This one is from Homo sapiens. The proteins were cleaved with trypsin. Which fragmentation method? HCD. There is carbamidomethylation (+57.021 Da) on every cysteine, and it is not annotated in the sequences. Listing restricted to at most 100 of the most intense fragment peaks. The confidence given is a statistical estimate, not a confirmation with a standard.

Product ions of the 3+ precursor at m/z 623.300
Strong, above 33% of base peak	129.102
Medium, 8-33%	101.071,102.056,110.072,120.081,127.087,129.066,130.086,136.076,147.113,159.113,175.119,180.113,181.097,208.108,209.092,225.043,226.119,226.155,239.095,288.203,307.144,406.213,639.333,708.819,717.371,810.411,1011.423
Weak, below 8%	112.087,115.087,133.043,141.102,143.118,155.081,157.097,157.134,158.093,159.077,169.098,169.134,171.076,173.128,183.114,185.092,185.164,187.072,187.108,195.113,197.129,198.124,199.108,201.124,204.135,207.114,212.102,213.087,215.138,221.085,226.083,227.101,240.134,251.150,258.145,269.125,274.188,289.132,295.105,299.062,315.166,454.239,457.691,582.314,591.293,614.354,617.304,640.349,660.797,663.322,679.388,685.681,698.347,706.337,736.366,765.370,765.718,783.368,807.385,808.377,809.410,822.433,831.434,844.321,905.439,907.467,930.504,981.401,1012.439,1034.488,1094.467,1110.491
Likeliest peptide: QPPKPPQ[Deamidated]IHYCDVCK, about even / Q[Deamidated]PPKPPQIHYCDVCK, less likely / QPPKPPQIHYCDVCK as its M+1 isotope, less likely
Organism: Homo sapiens
Labelled peaks (best match):
129.102,y1-H2O
110.072,H immonium
208.108,b2-H2O
136.076,Y immonium
130.086,y1-NH3
101.071,a1
147.113,y1
307.144,y2
209.092,b2-NH3
226.119,b2
406.213,y3
981.401,y7
133.043,C(cam) immonium
660.797,y10++
289.132,y2-H2O
1094.467,y8
198.124,a2
844.321,y6
617.304,parent-H2O+++